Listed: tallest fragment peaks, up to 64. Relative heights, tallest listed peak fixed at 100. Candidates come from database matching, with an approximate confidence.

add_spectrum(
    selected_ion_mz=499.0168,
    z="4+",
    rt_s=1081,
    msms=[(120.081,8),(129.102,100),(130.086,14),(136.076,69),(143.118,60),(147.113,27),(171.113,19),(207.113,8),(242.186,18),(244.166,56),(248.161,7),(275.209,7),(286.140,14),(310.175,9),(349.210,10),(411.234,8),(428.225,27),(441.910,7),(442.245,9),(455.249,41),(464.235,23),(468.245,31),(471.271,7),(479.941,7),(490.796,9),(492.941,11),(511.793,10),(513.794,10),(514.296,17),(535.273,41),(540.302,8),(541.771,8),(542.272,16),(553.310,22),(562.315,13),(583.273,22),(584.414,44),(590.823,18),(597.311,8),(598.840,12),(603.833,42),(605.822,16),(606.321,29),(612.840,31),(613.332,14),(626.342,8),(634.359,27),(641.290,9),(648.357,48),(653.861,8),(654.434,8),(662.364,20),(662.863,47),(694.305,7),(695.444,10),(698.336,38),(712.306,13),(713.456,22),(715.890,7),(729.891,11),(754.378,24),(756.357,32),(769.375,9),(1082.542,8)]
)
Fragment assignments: 129.102 -> y1-H2O, 136.076 -> imm Y, 648.357 -> b12^2+, 603.833 -> b11-H2O^2+, 455.249 -> b8^2+, 535.273 -> y5, 698.336 -> y6, 612.840 -> b11^2+, 147.113 -> y1, 464.235 -> y4, 553.310 -> b10-H2O^2+, 130.086 -> y1-NH3, 286.140 -> GDI internal, 562.315 -> b10^2+, 729.891 -> b13^2+, 349.210 -> y3, 511.793 -> b9^2+, 769.375 -> y7, 310.175 -> b3-H2O, 248.161 -> y2
Top hit: IVDRRPGDITTAYADTTK, probability 99%
Modified residues: none; Elemental formula: C85H141N25O30; Monoisotopic mass: 1992.0276 Da; Precursor error: +5.2 ppm; Matched intensity: 43%; Cleavages seen: 10 of 17; Residues whose order the peaks leave open: I1-D8

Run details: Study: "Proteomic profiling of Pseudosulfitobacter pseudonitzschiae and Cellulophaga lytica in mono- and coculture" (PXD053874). Species in the dataset: Cellulophaga lytica and Pseudosulfitobacter pseudonitzschiae. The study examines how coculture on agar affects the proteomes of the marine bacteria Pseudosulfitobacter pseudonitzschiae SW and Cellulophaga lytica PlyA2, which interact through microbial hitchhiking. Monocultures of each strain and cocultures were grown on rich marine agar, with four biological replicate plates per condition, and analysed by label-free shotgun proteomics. Sample details: material: cells from agar colonies; medium: RMAR agar (1.2% agar). Enzyme: trypsin. MS2 spectra: HCD, acquired on Orbitrap Exploris 480.